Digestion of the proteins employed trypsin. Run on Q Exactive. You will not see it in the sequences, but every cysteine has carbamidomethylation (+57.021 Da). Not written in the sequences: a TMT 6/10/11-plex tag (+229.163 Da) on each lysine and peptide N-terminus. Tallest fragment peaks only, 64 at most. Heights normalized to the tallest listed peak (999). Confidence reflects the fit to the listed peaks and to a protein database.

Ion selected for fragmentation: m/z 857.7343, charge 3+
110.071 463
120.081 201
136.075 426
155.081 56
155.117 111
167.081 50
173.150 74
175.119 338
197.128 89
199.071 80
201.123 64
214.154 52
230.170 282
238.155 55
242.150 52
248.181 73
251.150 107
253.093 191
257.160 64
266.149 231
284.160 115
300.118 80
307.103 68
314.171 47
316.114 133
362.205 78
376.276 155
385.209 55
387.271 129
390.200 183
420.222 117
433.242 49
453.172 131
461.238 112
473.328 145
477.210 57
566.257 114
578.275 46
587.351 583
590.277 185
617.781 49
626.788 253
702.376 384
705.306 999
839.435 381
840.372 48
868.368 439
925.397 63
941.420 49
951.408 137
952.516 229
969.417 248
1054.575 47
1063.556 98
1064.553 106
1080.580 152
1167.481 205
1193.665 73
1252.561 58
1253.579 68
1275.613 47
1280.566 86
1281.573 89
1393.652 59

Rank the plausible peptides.
CAEDYTES[+79.9663]LLQLHDAEIVR (confidence 98%)

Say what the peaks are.
- imm H, 110.071
- imm Y, 136.075
- y1, 175.119
- int(LQ-CO), 214.154
- cleaved tag, 230.170
- int(LQ), 242.150
- int(LH), 251.150
- int(HD), 253.093
- y2-NH3, 257.160
- int(AEI), 314.171
- int(AED), 316.114
- a1, 362.205
- y3, 387.271
- b1, 390.200
- y7^2+, 420.222
- a2, 433.242
- int(HDAE), 453.172
- b2, 461.238
- y5, 587.351
- b3, 590.277
- y6, 702.376
- b4, 705.306
- y7, 839.435
- a5, 840.372
- b5, 868.368
- a6, 941.420
- b6-H2O, 951.408
- y8, 952.516
- b6, 969.417
- y9-NH3, 1063.556
- y9-NH3 13C, 1064.553
- y9, 1080.580
- b8-H3PO4, 1167.481
- y10, 1193.665
- b9-H3PO4, 1280.566
- b9-H3PO4 13C, 1281.573
- b10-H3PO4, 1393.652

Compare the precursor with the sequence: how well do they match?
Taking 857.7382 as the calculated m/z, the error equals -4.5 ppm.

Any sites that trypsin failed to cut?
Missed cleavages: none.